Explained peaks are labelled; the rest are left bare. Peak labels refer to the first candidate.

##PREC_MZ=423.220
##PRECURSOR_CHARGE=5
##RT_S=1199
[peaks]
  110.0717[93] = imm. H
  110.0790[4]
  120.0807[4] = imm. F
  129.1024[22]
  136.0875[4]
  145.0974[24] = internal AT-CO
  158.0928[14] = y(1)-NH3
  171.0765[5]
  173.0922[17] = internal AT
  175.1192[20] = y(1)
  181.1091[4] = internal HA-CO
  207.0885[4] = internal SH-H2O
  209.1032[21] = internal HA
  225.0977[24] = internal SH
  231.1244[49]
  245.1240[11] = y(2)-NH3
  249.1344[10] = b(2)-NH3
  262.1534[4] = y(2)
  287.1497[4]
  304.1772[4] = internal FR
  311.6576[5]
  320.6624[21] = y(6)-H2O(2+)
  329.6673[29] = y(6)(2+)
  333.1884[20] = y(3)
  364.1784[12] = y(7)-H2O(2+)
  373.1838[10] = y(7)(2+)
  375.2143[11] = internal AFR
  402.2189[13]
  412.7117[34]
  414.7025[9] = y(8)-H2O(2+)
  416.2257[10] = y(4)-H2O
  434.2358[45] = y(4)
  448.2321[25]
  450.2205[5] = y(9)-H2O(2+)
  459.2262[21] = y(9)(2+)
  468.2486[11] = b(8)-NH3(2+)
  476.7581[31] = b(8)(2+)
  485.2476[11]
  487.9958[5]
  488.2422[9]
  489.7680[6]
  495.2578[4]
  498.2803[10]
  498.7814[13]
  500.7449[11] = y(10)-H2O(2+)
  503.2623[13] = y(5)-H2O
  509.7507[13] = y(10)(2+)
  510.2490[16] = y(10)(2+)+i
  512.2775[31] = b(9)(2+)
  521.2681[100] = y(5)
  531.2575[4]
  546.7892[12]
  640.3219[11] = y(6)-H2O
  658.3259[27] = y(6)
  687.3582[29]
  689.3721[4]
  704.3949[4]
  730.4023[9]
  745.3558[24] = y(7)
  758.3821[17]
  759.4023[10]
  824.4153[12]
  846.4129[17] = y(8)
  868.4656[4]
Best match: KHAFRPTNAATATSHSTASR
ID confidence: confident, 99%
Modified residues: none; Calculated mass: 2111.0620 Da; Protein match: Pleckstrin homology domain-containing family A member 1 (PLEKHA1, Q9HB21); Protein positions: 310-329; Organism: Homo sapiens; Observed mass: 2111.064 Da; Stretches of unproven order: K1-N8

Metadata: Sampled organism(s): Homo sapiens. Acquired with HCD fragmentation.